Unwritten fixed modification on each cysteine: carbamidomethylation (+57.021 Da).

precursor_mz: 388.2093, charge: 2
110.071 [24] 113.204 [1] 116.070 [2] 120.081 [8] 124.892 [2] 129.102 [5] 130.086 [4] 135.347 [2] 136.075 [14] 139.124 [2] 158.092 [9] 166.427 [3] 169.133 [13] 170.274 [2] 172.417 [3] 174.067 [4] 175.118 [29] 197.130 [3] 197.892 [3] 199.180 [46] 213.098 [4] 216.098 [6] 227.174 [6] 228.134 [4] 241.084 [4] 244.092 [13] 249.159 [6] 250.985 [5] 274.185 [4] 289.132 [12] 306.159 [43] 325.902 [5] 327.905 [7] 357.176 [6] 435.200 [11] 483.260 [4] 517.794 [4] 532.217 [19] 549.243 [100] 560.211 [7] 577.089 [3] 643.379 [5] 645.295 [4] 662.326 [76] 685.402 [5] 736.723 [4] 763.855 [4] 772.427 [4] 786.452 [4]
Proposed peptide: ILNEMR [0.99]
Mods: none
Elemental formula: C32H58N10O10S
Bond coverage: 5 of 5
Observed mass: 774.404 Da
Order taken from the database: none
Peak labels:
158.092  y1-NH3
175.118  y1
199.180  a2
216.098  int. NE-CO
227.174  b2
228.134  int. LN
244.092  int. NE
289.132  y2-NH3
306.159  y2
357.176  int. LNE
435.200  y3
532.217  y4-NH3
549.243  y4
645.295  y5-NH3
662.326  y5

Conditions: Sample conditions: run type: standard. Spectra were acquired by HCD fragmentation. The sample consists of synthetic peptides.